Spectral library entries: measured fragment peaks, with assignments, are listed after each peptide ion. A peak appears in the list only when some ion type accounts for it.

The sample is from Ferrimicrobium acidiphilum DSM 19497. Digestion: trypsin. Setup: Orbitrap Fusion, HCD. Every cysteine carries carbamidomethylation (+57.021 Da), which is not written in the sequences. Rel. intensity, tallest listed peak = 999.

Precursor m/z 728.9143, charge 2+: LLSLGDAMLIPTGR
199.181=267 "a2+"
227.175=224 "b2+"
296.195=158 "b3-H2O+"
314.208=118 "b3+"
430.242=999 "y4+"
543.325=243 "y5+"
599.346=139 "b6+"
656.414=216 "y6+"
787.450=231 "y7+"
858.481=235 "y8+"
896.503=136 "b9-H2O+"
973.512=269 "y9+"
1012.515=174 "y10-H2O+"
1030.535=686 "y10+"
1143.612=219 "y11+"
1230.648=621 "y12+"
Estimated confidence: confident

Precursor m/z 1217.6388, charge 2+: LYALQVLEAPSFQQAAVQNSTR
242.151=27 "LQ internal"
277.155=28 "b2+"
313.188=34 "ALQ internal"
341.219=42 "LQV internal"
348.192=106 "b3+"
412.258=30 "ALQV internal"
433.279=29 "a4+"
461.275=30 "b4+"
476.252=35 "YALQ internal"
477.243=39 "y4+"
561.343=28 "a5+"
572.312=29 "b5-NH3+"
589.332=51 "b5+"
605.302=94 "y5+"
660.407=27 "a6+"
671.380=38 "b6-NH3+"
688.405=85 "b6+"
704.368=62 "y6+"
775.406=64 "y7+"
801.481=22 "b7+"
829.423=28 "y8-NH3+"
846.446=53 "y8+"
930.531=49 "b8+"
974.498=42 "y9+"
1001.566=49 "b9+"
1102.563=53 "y10+"
1249.628=31 "y11+"
1433.714=999 "y13+"
1504.755=389 "y14+"
1616.783=25 "y15-NH3+"
1633.791=224 "y15+"
1746.878=230 "y16+"
1747.882=280 "y16+ 13C"
1845.927=61 "y17+"
1846.922=110 "y17+ 13C"
Estimated confidence: confident

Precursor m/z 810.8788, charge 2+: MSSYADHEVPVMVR
136.075=37 "imm(Y)"
175.118=124 "y1+"
219.081=48 "b2+"
251.104=37 "SY internal"
274.187=37 "y2+"
288.101=95 "b3-H2O+"
306.112=66 "b3+"
366.178=41 "HEV internal"
382.135=30 "DHE internal"
388.203=33 "y3-NH3+"
405.227=91 "y3+"
409.174=44 "SSYA internal"
437.170=33 "SYAD internal"
451.165=41 "b4-H2O+"
453.171=31 "ADHE internal"
483.763=218 "y8++"
504.296=34 "y4+"
541.279=85 "y9++"
567.787=34 "y10-H2O++"
576.796=166 "y10++"
584.323=46 "y5-NH3+"
601.349=999 "y5+"
637.225=31 "b6-H2O+"
655.236=74 "b6+"
658.327=197 "y11++"
692.837=40 "y12-H2O++"
693.339=49 "y12-H2O++ 13C"
700.418=447 "y6+"
701.844=416 "y12++"
736.360=50 "y13-H2O++"
745.359=298 "y13++"
764.302=111 "a7+"
792.297=178 "b7+"
801.874=465 "precursor-H2O++"
829.460=564 "y7+"
893.348=63 "a8+"
903.330=39 "b8-H2O+"
921.343=423 "b8+"
966.520=650 "y8+"
992.413=74 "a9+"
1020.409=435 "b9+"
1063.535=31 "y9-H2O+"
1081.545=564 "y9+"
1152.584=414 "y10+"
1216.529=86 "b11+"
1315.651=66 "y11+"
1347.580=60 "b12+"
1402.690=71 "y12+"
1446.643=46 "b13+"
1489.715=62 "y13+"
Estimated confidence: confident

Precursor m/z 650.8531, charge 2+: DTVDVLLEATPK
147.112=36 "y1+"
173.091=30 "AT internal"
189.086=232 "a2+"
199.071=141 "b2-H2O+"
215.102=79 "VD internal"
217.081=329 "b2+"
226.154=38 "y2-H2O+"
243.133=69 "LE internal"
244.165=346 "y2+"
270.144=69 "ATP internal"
298.139=286 "b3-H2O+"
316.150=88 "b3+"
328.187=49 "y3-NH3+"
345.212=191 "y3+"
398.238=66 "y4-H2O+"
413.166=100 "b4-H2O+"
415.218=58 "TVDV internal"
416.249=101 "y4+"
427.252=44 "y8-NH3++"
431.177=346 "b4+"
441.271=42 "DVLL internal"
502.252=48 "a5+"
512.236=76 "b5-H2O+"
527.278=37 "y5-H2O+"
530.246=124 "b5+"
545.293=194 "y5+"
625.321=42 "b6-H2O+"
640.367=49 "y6-H2O+"
641.356=56 "y6-NH3+"
643.333=55 "b6+"
658.377=468 "y6+"
753.450=65 "y7-H2O+"
771.461=744 "y7+"
852.520=28 "y8-H2O+"
870.530=331 "y8+"
967.546=88 "y9-H2O+"
985.557=999 "y9+"
1084.624=328 "y10+"
Estimated confidence: confident